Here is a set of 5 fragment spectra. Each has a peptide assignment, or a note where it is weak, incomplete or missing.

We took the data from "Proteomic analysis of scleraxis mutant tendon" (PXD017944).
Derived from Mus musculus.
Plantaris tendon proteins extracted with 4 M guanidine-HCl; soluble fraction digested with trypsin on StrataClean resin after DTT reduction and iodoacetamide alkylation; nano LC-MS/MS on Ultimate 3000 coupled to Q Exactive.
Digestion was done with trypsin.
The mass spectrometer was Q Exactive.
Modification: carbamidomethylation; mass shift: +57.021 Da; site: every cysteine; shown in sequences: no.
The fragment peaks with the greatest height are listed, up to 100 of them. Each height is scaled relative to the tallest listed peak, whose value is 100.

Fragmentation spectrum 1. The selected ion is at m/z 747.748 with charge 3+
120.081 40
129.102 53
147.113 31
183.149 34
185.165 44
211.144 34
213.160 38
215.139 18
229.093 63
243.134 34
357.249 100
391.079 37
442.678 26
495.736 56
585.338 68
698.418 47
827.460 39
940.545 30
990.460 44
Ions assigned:
- 357.249: y3
- 585.338: y6
- 229.093: internal NN
- 495.736: b9²⁺
- 129.102: y1-H2O
- 698.418: y7
- 185.165: internal VL-CO
- 990.460: b9
- 120.081: imm. F
- 827.460: y8
- 213.160: internal VL
- 243.134: internal IE
- 211.144: internal PL
- 183.149: internal PL-CO
- 147.113: y1
- 940.545: y9
- 215.139: internal IE-CO
Peptide: KSDFNGLNNVLVIELGGNPLK (prob. 0.90)
Monoisotopic mass: 2240.2165 Da

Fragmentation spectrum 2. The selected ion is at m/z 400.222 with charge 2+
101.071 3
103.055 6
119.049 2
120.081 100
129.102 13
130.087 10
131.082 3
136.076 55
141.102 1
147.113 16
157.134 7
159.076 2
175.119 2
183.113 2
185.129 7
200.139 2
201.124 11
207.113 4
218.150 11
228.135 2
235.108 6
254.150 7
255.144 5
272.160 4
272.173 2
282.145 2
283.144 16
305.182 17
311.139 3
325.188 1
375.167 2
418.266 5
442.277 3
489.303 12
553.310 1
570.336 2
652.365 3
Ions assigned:
- 120.081: imm. F
- 136.076: imm. Y
- 305.182: y3
- 283.144: a2
- 147.113: y1
- 129.102: y1-H2O
- 489.303: y5
- 201.124: y2-NH3
- 218.150: y2
- 130.087: y1-NH3
- 185.129: internal AL
- 157.134: internal AL-CO
- 254.150: internal ALS-H2O
- 235.108: internal YA
- 418.266: y4
- 272.160: internal ALS
- 207.113: internal YA-CO
- 652.365: y6
- 131.082: internal SA-CO
- 311.139: b2
- 200.139: y2-H2O
- 159.076: internal SA
Peptide: FYALSAK (prob. 0.95)
Monoisotopic mass: 798.4276 Da

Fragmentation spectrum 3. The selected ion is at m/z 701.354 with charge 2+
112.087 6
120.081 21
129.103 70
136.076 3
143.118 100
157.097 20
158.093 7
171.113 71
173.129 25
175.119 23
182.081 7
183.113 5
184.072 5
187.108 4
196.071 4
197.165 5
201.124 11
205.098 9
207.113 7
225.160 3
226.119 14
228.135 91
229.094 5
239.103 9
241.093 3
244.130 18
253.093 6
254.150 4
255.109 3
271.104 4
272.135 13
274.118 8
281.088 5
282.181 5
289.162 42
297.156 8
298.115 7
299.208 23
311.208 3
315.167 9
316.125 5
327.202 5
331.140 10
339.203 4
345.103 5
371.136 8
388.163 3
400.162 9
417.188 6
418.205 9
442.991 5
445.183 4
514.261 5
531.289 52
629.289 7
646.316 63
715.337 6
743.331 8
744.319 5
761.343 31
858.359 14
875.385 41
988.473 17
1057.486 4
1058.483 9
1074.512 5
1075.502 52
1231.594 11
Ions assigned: none
Peptide: no peptide assigned
Part of the spectrum fits: AVGVSLNNDLENR, 2+, precursor 700.86. Ions: b2 171.113, y1 175.119, b3 228.135, y2 289.162, b4 327.202, y3 418.205, y4 531.289, y5 646.316, y9 1074.512

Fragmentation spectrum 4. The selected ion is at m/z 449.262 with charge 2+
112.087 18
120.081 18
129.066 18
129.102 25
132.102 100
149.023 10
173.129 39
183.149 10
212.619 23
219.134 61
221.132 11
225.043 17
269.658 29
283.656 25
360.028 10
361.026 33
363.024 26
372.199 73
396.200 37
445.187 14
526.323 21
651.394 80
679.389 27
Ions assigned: none
Peptide: unassigned

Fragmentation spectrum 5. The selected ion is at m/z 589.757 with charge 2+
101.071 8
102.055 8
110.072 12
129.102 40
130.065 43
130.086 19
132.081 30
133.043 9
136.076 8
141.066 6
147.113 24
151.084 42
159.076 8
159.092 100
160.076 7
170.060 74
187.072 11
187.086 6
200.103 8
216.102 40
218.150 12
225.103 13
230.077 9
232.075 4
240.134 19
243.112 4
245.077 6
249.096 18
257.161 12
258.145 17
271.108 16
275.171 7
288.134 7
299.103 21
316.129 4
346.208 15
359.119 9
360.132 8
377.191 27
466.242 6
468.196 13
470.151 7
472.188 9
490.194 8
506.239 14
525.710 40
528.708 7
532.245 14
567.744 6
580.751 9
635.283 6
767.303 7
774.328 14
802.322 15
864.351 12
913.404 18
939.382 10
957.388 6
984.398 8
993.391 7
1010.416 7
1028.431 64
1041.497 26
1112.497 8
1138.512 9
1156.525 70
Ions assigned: none
Peptide: no reliable match